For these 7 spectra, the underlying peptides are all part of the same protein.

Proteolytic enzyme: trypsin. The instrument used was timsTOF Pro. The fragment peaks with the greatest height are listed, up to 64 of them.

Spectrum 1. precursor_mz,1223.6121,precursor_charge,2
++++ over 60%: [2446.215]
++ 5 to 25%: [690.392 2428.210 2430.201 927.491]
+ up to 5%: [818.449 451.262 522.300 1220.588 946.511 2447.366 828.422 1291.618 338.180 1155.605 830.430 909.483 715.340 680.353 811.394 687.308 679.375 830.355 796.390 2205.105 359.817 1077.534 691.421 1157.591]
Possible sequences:
* ELIVNQMVDIANC(+57.02)QQPAALYR [0.99]
Ion assignments: 2446.215 (prec), 690.392 (y6), 927.491 (b8), 818.449 (y7), 451.262 (y3), 522.300 (y4), 1220.588 (y10), 946.511 (y8), 828.422 (b7), 1291.618 (y11), 338.180 (y2), 1155.605 (b10), 909.483 (b8-H2O), 680.353 (b6-NH3), 811.394 (b7-NH3), 679.375 (b6-H2O)

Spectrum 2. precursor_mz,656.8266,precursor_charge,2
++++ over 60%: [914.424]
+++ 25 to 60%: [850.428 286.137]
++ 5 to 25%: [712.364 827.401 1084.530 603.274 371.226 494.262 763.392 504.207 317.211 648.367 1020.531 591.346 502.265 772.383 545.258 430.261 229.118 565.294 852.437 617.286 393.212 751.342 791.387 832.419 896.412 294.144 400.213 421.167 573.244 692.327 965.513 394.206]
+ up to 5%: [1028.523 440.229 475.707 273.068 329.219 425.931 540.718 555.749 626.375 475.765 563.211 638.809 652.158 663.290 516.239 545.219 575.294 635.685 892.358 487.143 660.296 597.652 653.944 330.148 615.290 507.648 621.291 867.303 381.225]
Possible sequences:
* DLGISDFATVM(+15.99)K [0.99]
Ion assignments: 914.424 (y8), 850.428 (y8-CH4SO), 286.137 (b3), 712.364 (y6), 827.401 (y7), 1084.530 (y10), 371.226 (internal LGIS), 494.262 (y4), 763.392 (y7-CH4SO), 648.367 (y6-CH4SO), 1020.531 (y10-CH4SO), 430.261 (y4-CH4SO), 229.118 (b2), 565.294 (y5), 393.212 (y3), 896.412 (y8-H2O), 294.144 (y2), 421.167 (internal SDFA), 329.219 (y3-CH4SO)

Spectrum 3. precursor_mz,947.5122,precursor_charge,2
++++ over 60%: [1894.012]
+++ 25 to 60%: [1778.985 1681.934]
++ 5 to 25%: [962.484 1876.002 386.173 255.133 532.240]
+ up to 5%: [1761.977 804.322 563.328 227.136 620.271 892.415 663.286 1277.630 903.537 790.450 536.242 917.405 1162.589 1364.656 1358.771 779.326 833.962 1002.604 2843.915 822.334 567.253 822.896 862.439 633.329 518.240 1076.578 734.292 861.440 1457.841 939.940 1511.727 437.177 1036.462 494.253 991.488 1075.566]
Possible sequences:
* DPHSVQDIVLNLFLQR [0.99]
Ion assignments: 1894.012 (prec), 1778.985 (y15), 1681.934 (y14), 563.328 (y4), 892.415 (b8), 903.537 (y7), 790.450 (y6), 536.242 (b5), 1358.771 (y11), 779.326 (b7), 1002.604 (y8), 518.240 (b5-H2O), 1457.841 (y12), 437.177 (b4), 991.488 (b9)

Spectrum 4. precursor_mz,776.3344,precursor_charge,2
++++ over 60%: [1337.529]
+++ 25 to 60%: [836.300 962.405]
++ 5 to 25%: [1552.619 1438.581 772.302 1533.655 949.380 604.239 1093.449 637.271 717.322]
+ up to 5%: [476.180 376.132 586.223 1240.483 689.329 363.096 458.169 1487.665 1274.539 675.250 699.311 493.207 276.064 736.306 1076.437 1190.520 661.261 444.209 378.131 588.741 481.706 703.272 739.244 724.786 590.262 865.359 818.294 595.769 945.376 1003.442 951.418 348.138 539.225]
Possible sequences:
* ITPM(+15.99)MPETEDSER [0.98]
Ion assignments: 1337.529 (y11), 962.405 (y8), 1438.581 (y12), 1093.449 (y9), 376.132 (internal PM(+15.99)M), 1240.483 (y10), 736.306 (y6), 481.706 (y8 2+), 590.262 (b5), 865.359 (y7), 945.376 (y8-NH3)

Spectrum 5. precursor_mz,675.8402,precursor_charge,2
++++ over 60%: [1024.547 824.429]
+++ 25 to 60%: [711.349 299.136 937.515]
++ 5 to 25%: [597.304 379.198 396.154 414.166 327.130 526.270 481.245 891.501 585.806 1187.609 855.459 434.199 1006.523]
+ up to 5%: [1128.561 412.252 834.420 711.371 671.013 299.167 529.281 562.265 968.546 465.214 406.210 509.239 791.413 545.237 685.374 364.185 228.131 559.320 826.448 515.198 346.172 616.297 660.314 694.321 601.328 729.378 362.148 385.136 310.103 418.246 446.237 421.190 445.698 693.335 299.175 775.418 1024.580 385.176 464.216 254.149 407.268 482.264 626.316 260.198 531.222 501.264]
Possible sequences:
* YYSIINAFTMK [0.99]
Ion assignments: 1024.547 (y9), 824.429 (y7), 711.349 (y6), 299.136 (a2), 937.515 (y8), 597.304 (y5), 379.198 (y3), 396.154 (b3-H2O), 414.166 (b3), 327.130 (b2), 526.270 (y4), 1187.609 (y10), 434.199 (internal NAFT), 1006.523 (y9-H2O), 412.252 (internal IINA), 509.239 (b4-H2O), 364.185 (internal YSI), 228.131 (internal IN), 694.321 (y6-NH3), 446.237 (internal INAF), 693.335 (y6-H2O)

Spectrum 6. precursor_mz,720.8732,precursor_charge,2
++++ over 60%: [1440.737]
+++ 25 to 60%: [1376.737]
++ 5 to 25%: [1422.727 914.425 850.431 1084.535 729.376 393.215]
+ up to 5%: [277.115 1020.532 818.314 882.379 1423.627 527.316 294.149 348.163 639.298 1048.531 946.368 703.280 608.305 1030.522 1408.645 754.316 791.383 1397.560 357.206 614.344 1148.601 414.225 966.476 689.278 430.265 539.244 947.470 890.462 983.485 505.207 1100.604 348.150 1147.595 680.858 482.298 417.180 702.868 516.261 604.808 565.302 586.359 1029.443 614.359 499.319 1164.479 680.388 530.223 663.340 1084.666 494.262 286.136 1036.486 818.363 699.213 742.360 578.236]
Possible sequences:
* KDLGISDFATVM(+15.99)K [0.99]
Ion assignments: 1440.737 (prec), 914.425 (y8), 850.431 (y8-CH4SO), 1084.535 (y10), 729.376 (b7), 393.215 (y3), 1020.532 (a10), 527.316 (b5), 294.149 (y2), 639.298 (b12-NH3 2+), 1048.531 (b10), 1030.522 (b10-H2O), 614.344 (b6), 1148.601 (b11 iso1), 430.265 (y4-CH4SO), 947.470 (b9), 1147.595 (b11), 516.261 (b10-NH3 2+), 565.302 (y5), 499.319 (a5), 494.262 (y4)

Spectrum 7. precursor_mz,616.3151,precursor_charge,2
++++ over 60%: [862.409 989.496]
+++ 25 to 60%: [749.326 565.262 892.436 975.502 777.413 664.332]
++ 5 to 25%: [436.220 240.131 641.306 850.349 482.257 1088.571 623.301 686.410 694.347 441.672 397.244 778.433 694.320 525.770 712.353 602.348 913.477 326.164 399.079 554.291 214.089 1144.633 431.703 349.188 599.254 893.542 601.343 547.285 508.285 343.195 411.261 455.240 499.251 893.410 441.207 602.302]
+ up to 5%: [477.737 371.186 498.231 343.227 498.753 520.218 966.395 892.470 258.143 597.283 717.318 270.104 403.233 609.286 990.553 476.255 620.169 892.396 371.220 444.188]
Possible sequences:
* ELPDLVESAMK [0.99]
Ion assignments: 989.496 (y9), 565.262 (y5), 892.436 (y8), 777.413 (y7), 664.332 (y6), 436.220 (y4), 641.306 (internal PDLVES), 349.188 (y3)

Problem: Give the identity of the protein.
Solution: Vitellogenin 3, phosvitinless (vtg3, A0A6P6KWK8, Carassius auratus).

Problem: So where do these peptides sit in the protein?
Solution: ELPDLVESAMK (43-53), ELIVNQMVDIANCQQPAALYR (176-196), DPHSVQDIVLNLFLQR (529-544), KDLGISDFATVMK (699-711), DLGISDFATVMK (700-711), YYSIINAFTMK (805-815), ITPMMPETEDSER (925-937).

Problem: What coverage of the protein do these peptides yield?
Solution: 85 of its 1254 residues (7%).